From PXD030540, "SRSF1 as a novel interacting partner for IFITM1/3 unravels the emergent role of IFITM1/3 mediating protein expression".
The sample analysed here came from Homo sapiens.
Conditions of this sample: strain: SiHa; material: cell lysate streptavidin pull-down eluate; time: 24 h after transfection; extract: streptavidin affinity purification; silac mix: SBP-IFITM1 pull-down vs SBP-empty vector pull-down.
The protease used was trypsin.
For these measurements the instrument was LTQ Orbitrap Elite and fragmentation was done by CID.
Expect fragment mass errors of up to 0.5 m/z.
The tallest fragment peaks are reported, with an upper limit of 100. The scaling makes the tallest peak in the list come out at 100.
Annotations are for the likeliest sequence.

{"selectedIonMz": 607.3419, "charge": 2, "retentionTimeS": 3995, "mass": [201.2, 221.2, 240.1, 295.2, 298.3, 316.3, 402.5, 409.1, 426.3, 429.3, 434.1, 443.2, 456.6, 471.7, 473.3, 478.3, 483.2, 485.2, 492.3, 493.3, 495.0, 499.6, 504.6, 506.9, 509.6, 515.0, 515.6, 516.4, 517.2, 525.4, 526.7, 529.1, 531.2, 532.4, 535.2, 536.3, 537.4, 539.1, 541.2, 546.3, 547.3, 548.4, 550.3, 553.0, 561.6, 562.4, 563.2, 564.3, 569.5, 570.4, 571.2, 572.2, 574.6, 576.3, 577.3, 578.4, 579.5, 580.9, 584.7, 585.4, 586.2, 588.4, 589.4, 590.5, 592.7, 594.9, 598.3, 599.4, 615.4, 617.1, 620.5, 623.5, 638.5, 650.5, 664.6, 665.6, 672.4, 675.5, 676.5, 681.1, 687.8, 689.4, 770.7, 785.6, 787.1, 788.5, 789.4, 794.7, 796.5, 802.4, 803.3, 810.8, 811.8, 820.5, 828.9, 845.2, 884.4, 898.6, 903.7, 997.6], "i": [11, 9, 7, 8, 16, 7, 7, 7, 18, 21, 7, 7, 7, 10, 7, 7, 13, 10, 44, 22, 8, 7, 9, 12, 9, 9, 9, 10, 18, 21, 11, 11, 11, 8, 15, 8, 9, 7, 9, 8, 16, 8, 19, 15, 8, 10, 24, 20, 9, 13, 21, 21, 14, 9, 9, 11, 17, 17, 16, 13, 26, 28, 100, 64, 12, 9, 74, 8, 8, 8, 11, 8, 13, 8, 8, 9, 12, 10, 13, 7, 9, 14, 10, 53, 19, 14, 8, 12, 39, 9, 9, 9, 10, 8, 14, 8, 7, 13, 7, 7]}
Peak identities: 240.1 [y2 +SK[Label:13C(6)]], 426.3 [y4 +DA], 525.4 [y5 +V], 638.5 [y6 +L], 785.6 [y7 +F], 898.6 [y8 +I], 316.3 [b3 +DSL], 429.3 [b4 +I], 576.3 [b5 +F], 689.4 [b6 +L], 788.5 [b7 +V], 903.7 [b8 +D], 298.3 [b3-H2O], 598.3 [prec-H2O 2+], 789.4 [b7 isotope]
Peptide candidates: {"DSLIFLVDASK[Label:13C(6)]": "99%"}
Modifications: a heavy SILAC label on K11
Calculated monoisotopic mass: 1212.6697 Da
Explained intensity: 20%
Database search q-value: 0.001
Taxon: Homo sapiens
Measured neutral mass: 1212.669 Da